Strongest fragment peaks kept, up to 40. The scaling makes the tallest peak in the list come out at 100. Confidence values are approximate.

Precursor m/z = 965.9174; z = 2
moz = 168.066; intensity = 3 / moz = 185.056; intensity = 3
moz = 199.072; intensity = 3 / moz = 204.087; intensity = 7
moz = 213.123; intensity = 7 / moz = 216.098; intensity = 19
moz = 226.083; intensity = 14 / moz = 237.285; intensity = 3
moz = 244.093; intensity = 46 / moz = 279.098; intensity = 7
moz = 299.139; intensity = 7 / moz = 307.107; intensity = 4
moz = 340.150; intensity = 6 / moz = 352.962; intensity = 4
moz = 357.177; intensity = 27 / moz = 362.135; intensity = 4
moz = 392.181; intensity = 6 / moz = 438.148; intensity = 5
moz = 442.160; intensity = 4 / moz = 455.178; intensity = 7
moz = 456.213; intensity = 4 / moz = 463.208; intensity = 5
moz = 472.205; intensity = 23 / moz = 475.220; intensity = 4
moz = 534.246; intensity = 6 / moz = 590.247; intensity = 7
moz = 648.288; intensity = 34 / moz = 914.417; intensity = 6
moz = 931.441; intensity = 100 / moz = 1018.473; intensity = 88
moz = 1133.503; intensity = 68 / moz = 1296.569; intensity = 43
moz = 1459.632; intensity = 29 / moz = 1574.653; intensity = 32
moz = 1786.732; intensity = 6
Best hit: NELDYYDSPSVNARC(cam)Q
Conf.: 0.99
Theoretical neutral mass: 1929.8163 Da
Error: +2.0 ppm
Cleavages seen: 11 of 15
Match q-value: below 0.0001
Protein match: Alpha-actinin-1 (Actn1, Q7TPR4)
Position in protein: 462-477
Species: Mus musculus
Measured neutral mass: 1929.820 Da
Order not fixed by the main ion series: N1-E2, P9-V11, C15-Q16
Peaks accounted for:
y2+	307.107
y3+	463.208
y4+	534.246
y5+	648.288
y8+	931.441
y9+	1018.473
y10+	1133.503
y11+	1296.569
y12+	1459.632
y13+	1574.653
b2+	244.093
b3+	357.177
b4+	472.205
y8-NH3+	914.417
b2-H2O+	226.083
b3-NH3+	340.150
b4-NH3+	455.178
a2+	216.098
internal DY	279.098
internal LDY	392.181
internal DYY	442.160

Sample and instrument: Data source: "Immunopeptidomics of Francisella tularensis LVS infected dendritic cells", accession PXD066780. Peptides analyzed as is, no protease digest. The peptides were measured on Q Exactive.